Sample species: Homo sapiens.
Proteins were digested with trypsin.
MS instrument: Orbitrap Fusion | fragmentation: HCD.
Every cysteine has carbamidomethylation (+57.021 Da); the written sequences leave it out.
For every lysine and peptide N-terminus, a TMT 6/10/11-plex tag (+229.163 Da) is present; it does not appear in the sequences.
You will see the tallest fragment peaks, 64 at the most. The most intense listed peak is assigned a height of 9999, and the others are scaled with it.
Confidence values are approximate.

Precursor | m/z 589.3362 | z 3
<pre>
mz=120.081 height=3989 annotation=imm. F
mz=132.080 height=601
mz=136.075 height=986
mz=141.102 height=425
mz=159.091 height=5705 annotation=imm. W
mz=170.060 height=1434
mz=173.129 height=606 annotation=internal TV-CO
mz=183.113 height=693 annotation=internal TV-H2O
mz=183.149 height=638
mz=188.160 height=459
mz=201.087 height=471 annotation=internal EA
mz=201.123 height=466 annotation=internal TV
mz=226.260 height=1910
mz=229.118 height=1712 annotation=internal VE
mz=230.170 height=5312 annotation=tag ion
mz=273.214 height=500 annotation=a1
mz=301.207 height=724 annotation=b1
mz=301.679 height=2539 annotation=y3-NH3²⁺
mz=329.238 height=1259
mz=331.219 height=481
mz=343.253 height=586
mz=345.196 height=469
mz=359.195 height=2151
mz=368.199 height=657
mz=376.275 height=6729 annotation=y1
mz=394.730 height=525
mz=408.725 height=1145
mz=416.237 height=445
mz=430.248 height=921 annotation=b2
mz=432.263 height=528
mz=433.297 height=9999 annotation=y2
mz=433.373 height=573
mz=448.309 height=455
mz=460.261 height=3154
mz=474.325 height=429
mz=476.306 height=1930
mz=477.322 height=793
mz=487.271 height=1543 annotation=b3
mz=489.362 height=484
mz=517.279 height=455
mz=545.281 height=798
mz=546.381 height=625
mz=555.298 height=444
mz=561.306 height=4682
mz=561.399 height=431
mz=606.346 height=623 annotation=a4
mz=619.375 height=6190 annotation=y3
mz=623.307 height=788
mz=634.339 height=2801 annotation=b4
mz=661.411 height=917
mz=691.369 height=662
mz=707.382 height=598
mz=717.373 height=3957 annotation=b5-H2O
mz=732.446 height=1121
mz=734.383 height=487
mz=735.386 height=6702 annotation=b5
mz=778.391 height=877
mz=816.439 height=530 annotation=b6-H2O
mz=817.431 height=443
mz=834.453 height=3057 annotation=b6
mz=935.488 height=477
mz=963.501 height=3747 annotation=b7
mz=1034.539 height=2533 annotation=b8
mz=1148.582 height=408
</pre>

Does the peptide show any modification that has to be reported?
None.

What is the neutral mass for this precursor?
A neutral mass of 1764.987 Da follows from (m/z − 1.00728) × 3.

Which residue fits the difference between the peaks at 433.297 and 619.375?
Spacing 186.078 -> tryptophan (W), residue mass 186.079.

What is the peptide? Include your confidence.
AEGFTVEALWGK (secure)

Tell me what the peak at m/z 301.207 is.
m/z 301.207 represents b1, namely the first residue (A), charge 1+.

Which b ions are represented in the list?
b1, b2, b3, b4, b5, b6, b7 and b8.

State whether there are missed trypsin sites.
Missed sites: 0.